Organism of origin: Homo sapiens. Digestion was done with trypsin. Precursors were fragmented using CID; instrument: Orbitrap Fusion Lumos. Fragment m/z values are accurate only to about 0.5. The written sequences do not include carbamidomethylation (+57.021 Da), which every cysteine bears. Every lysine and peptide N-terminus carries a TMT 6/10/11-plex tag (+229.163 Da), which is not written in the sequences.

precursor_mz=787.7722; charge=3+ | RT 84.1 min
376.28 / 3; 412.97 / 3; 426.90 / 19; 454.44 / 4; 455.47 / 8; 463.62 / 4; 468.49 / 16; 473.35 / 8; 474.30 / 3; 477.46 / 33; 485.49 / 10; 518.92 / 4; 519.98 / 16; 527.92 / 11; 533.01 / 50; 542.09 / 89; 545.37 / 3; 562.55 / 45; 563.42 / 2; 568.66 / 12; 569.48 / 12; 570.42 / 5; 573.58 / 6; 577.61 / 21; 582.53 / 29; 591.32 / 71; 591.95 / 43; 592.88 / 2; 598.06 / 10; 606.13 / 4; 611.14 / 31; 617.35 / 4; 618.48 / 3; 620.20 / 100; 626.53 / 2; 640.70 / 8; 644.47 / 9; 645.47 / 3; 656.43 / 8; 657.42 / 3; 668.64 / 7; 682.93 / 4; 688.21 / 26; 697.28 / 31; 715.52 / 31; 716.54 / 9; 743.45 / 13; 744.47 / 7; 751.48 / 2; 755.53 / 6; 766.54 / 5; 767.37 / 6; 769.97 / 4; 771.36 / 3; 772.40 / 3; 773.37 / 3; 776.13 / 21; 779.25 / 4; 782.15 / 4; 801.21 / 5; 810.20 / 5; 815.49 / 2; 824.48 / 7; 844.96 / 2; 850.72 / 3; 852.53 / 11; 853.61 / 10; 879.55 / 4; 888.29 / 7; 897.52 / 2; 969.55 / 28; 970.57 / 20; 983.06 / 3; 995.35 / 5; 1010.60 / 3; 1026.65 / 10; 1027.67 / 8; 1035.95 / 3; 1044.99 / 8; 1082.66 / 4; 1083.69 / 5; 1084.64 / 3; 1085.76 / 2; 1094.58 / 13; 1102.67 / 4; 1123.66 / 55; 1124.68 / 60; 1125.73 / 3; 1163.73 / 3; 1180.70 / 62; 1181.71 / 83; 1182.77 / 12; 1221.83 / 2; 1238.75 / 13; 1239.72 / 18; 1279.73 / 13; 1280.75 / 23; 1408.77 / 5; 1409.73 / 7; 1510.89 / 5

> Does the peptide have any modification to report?
Nope.

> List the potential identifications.
ITTVAHTEVGPGPESSPVVVR (99%)

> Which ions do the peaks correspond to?
b6++ 426.90 | b7++ 477.46 | y9++ 485.49 | b8++ 542.09 | b3 545.37 | y11++ 562.55 | y5 569.48 | y5 13C 570.42 | y12++ or b9++ 591.32 | b10-H2O++ 611.14 | b10++ 620.20 | b4-H2O 626.53 | b4 644.47 | b4 13C 645.47 | y6 656.43 | y6 13C 657.42 | b12-H2O++ 688.21 | b12++ 697.28 | b5 715.52 | b5 13C 716.54 | y7 743.45 | y7 13C 744.47 | y15++ 755.53 | b6 852.53 | y9 969.55 | y9 13C 970.57 | y10 1026.65 | b19++ 1044.99 | b8 1082.66 | b20++ 1094.58 | y11 1123.66 | y12 1180.70 | b9 1181.71 | b9 13C 1182.77 | b10 1238.75 | y13 1279.73 | y14 1408.77

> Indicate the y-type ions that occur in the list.
y5, y6, y7, y9, y10, y11, y12, y13, y14 and y15.

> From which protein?
Receptor-type tyrosine-protein phosphatase S (PTPRS, Q13332), residues 694 to 714.

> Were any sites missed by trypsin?
Missed sites: 0.

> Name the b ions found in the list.
b3, b4, b5, b6, b7, b8, b9, b10, b12, b19 and b20.